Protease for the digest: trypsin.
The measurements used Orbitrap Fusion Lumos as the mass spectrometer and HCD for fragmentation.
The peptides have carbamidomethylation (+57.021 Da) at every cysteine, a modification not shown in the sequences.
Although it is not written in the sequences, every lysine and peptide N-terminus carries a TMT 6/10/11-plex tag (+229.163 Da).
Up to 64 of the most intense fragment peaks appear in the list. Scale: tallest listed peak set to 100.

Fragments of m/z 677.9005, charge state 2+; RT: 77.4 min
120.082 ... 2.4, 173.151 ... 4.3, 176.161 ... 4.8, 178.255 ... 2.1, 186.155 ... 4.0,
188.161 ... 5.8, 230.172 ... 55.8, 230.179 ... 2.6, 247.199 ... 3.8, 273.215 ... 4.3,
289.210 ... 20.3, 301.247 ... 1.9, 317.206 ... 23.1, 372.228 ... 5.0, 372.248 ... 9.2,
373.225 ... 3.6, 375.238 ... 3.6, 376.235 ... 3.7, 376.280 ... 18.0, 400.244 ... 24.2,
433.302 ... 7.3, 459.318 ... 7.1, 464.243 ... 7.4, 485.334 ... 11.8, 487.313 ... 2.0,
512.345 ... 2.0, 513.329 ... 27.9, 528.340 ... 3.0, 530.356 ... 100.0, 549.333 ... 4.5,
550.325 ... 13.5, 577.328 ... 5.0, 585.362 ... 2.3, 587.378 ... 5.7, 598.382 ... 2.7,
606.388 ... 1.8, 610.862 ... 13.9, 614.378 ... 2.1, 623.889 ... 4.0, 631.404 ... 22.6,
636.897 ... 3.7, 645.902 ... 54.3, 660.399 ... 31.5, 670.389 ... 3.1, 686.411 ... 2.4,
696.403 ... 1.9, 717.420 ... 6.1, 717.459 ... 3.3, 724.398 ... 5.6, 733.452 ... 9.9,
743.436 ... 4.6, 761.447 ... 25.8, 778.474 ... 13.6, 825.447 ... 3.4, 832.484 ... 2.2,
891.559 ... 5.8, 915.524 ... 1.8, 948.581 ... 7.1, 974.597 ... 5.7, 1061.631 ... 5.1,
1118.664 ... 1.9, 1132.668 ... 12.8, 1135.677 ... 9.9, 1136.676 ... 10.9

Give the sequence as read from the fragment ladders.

Taking the precursor at m/z 677.9005 with its charge of 2+, we get a neutral mass of 1353.786 Da.

Reading the y ions from the C-terminus, with water plus a proton (19.018) as the start:
y1 376.280: +357.262 = K(+229.16)
y2 433.302: +57.022 = G
y3 530.356: +97.054 = P
y4 631.404: +101.048 = T
y5 778.474: +147.070 = F
y6 891.559: +113.085 = L/I
End of the y ladder to MH+: 463.23 = tentatively M(+15.99) + S, after taking off the terminal +229.16, order unknown

The b ions, taken from the N-terminus, build up from a proton (1.007):
b1 317.206: +316.199 = S with the terminal +229.16
b2 464.243: +147.037 = M(+15.99)
b3 577.328: +113.085 = L/I
b4 724.398: +147.070 = F
b5 825.447: +101.049 = T
Going from the last b ion to the whole peptide (MH+ minus water): 511.34 = an unresolved gap

The matched peptide is SM(ox)LFTPGK, calculated mass 1353.773 Da. These steps cannot tell L from I.

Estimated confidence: firm, 99%
Fragment annotation: 530.36 = y3 | 230.17 = intact tag | 645.90 = precursor-64^2 | 660.40 = b4-64 | 513.33 = y3-17 | 761.45 = y5-17 | 400.24 = b2-64 | 317.21 = b1 | 631.40 = y4 | 289.21 = a1 | 376.28 = y1 | 778.47 = y5 | 464.24 = b2 | 433.30 = y2 | 891.56 = y6 | 974.60 = y7-64 | 724.40 = b4 | 577.33 = b3 | 549.33 = a3 | 825.45 = b5 | 120.08 = F immonium | 614.38 = y4-17 | 512.35 = y3-18 | 696.40 = a4 | 915.52 = b7-64